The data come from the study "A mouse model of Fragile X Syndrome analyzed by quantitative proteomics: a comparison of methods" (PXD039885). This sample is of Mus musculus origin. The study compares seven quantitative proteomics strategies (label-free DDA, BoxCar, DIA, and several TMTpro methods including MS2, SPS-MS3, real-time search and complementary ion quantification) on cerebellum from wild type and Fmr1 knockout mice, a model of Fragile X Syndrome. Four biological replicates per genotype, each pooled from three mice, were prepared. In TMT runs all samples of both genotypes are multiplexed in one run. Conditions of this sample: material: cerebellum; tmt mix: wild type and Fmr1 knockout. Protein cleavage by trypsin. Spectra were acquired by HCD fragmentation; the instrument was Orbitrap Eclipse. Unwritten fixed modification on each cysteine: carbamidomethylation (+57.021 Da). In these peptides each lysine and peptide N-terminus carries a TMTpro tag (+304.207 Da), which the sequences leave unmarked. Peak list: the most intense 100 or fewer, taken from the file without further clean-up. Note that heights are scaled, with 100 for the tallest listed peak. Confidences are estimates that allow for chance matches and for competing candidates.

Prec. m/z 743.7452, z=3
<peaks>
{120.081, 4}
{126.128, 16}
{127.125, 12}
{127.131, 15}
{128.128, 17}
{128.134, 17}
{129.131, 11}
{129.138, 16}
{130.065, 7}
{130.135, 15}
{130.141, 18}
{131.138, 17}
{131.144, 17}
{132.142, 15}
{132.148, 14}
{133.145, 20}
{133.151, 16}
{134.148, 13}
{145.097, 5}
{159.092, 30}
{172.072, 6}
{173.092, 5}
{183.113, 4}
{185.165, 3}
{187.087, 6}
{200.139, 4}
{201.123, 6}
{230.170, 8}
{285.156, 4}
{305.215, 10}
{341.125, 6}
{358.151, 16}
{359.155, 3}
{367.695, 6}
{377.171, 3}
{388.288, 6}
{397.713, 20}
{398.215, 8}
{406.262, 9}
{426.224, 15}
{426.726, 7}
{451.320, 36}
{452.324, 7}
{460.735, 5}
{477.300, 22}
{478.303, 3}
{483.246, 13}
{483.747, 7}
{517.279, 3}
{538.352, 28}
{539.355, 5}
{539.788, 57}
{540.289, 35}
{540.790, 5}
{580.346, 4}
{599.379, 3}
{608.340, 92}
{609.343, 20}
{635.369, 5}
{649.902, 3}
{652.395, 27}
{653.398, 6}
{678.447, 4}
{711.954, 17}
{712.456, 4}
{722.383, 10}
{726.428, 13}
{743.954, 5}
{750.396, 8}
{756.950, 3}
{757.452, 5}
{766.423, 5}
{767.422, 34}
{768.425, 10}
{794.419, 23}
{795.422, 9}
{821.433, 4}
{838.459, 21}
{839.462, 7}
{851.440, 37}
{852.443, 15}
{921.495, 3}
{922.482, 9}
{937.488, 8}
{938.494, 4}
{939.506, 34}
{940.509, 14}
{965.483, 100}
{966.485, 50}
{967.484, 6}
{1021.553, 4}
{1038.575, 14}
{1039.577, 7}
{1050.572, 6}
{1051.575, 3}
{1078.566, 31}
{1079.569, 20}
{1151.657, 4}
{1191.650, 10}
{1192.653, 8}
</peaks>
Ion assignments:
  451.320 y1 +K
  538.352 y2 +S
  652.395 y3 +N
  767.422 y4 +D
  838.459 y5 +A
  939.506 y6 +T
  1038.575 y7 +V
  1151.657 y8 +L
  406.262 b1 +T
  477.300 b2 +A
  608.340 b3 +M
  794.419 b4 +W
  851.440 b5 +G
  965.483 b6 +N
  1078.566 b7 +L
  1191.650 b8 +L
  635.369 y3-NH3
  750.396 y4-NH3
  821.433 y5-NH3
  921.495 y6-H2O
  922.482 y6-NH3
  1021.553 y7-NH3
  580.346 a3
  766.423 a4
  937.488 a6
  1050.572 a7
  145.097 TA-CO internal
  172.072 GN internal
  173.092 TA internal
  183.113 VT-H2O internal
  201.123 VT internal
  285.156 GNL internal
  358.151 WGN internal
  159.092 imm(W)
  305.215 tag ion
  126.128 tag reporter
  127.125 tag reporter
  127.131 tag reporter
  128.128 tag reporter
  128.134 tag reporter
  129.131 tag reporter
  129.138 tag reporter
  130.135 tag reporter
  130.141 tag reporter
  131.138 tag reporter
  131.144 tag reporter
  132.142 tag reporter
  132.148 tag reporter
  133.145 tag reporter
  133.151 tag reporter
  134.148 tag reporter
  359.155 WGN internal M+1
  452.324 y1 M+1
  478.303 b2 M+1
  539.355 y2 M+1
  609.343 b3 M+1
  653.398 y3 M+1
  768.425 y4 M+1
  795.422 b4 M+1
  839.462 y5 M+1
  852.443 b5 M+1
  938.494 a6 M+1
  940.509 y6 M+1
  966.485 b6 M+1
  967.484 b6 M+2
  1039.577 y7 M+1
  1051.575 a7 M+1
  1079.569 b7 M+1
  1192.653 b8 M+1
Suggested sequence: TAMWGNLLVTADNSK
Est. probability: 99%
Other contenders: n/a
PTMs: only the fixed ones
Monoisotopic mass: 2228.2120 Da
Precursor error: +0.8 ppm
Cleavages seen: 14 of 14
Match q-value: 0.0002